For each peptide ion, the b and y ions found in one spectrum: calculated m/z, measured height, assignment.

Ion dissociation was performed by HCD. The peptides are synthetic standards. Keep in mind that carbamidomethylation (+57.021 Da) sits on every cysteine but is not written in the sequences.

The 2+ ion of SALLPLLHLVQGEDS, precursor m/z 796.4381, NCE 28
106.05 1 <y1>
159.08 9 <b2>
221.08 16 <y2>
272.16 100 <b3>
350.12 1 <y3>
385.24 22 <b4>
407.14 8 <y4>
482.30 1 <b5>
535.20 13 <y5>
595.38 1 <b6>
604.32 9 <y11²⁺>
621.88 1 <b12²⁺>
634.27 2 <y6>
660.86 5 <y12²⁺>
686.40 1 <b13²⁺>
708.47 1 <b7>
845.52 3 <b8>
884.41 5 <y8>
958.61 6 <b9>
997.49 3 <y9>
1057.68 17 <b10>
1110.58 2 <y10>
1185.74 13 <b11>
1207.63 72 <y11>
1242.76 3 <b12>
1320.72 5 <y12>
1371.80 3 <b13>

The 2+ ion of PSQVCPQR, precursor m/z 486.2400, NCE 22
175.12 31 <y1>
185.09 68 <b2>
313.15 33 <b3>
394.20 30 <y6²⁺>
400.23 35 <y3>
412.22 36 <b4>
560.26 100 <y4>
659.33 94 <y5>
787.39 68 <y6>
874.42 55 <y7>

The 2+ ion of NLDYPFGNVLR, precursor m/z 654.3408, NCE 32
175.12 6 <y1>
228.13 56 <b2>
288.20 2 <y2>
343.16 34 <b3>
387.27 1 <y3>
401.73 14 <y7²⁺>
483.26 4 <y8²⁺>
501.31 1 <y4>
506.22 2 <b4>
558.34 8 <y5>
705.40 11 <y6>
802.46 100 <y7>
965.52 29 <y8>
1080.55 37 <y9>

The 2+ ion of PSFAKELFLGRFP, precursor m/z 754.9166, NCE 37
116.07 12 <y1>
185.09 42 <b2>
263.14 8 <y2>
332.16 41 <b3>
403.20 21 <b4>
419.24 7 <y3>
476.26 31 <y4>
531.29 7 <b5>
553.82 6 <y9²⁺>
589.35 33 <y5>
623.85 8 <b11²⁺>
660.34 8 <b6>
662.87 4 <y11²⁺>
697.39 3 <b12²⁺>
706.39 8 <y12²⁺>
736.41 56 <y6>
849.50 66 <y7>
978.54 100 <y8>
1106.64 53 <y9>
1177.67 37 <y10>
1324.74 9 <y11>
1411.77 9 <y12>

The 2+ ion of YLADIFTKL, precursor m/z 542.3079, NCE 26
132.10 3 <y1>
260.20 7 <y2>
277.15 38 <b2>
348.19 5 <b3>
361.24 5 <y3>
460.78 1 <y8²⁺>
463.22 5 <b4>
476.76 2 <b8²⁺>
508.31 10 <y4>
576.30 2 <b5>
621.40 7 <y5>
723.37 1 <b6>
736.42 15 <y6>
807.46 100 <y7>
824.42 2 <b7>
920.55 16 <y8>
952.51 2 <b8>

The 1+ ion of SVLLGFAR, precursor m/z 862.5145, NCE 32
175.12 75 <y1>
187.11 45 <b2>
246.16 12 <y2>
300.19 100 <b3>
393.22 7 <y3>
413.28 8 <b4>
450.25 16 <y4>
470.30 22 <b5>
563.33 13 <y5>
617.37 10 <b6>
676.41 8 <y6>
688.40 3 <b7>
775.48 2 <y7>

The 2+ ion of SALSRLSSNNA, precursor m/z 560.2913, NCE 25
159.08 55 <b2>
204.10 51 <y2>
272.16 30 <b3>
318.14 15 <y3>
359.19 9 <b4>
405.17 26 <y4>
458.75 15 <b9²⁺>
481.26 28 <y9²⁺>
492.20 32 <y5>
515.29 34 <b5>
515.77 100 <b10²⁺>
605.29 9 <y6>
628.38 62 <b6>
715.41 60 <b7>
761.39 15 <y7>
802.44 32 <b8>
848.42 60 <y8>
916.48 77 <b9>
961.51 38 <y9>

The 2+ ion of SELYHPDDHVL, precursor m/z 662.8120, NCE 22
132.10 2 <y1>
217.08 9 <b2>
231.17 9 <y2>
330.17 18 <b3>
416.70 5 <y7²⁺>
483.26 6 <y4>
493.23 4 <b4>
498.23 5 <y8²⁺>
547.73 73 <b9²⁺>
554.77 21 <y9²⁺>
597.26 100 <b10²⁺>
598.28 3 <y5>
619.30 6 <y10²⁺>
630.29 29 <b5>
695.34 38 <y6>
832.39 21 <y7>
842.37 6 <b7>
957.39 7 <b8>
995.46 8 <y8>
1094.45 25 <b9>
1108.54 4 <y9>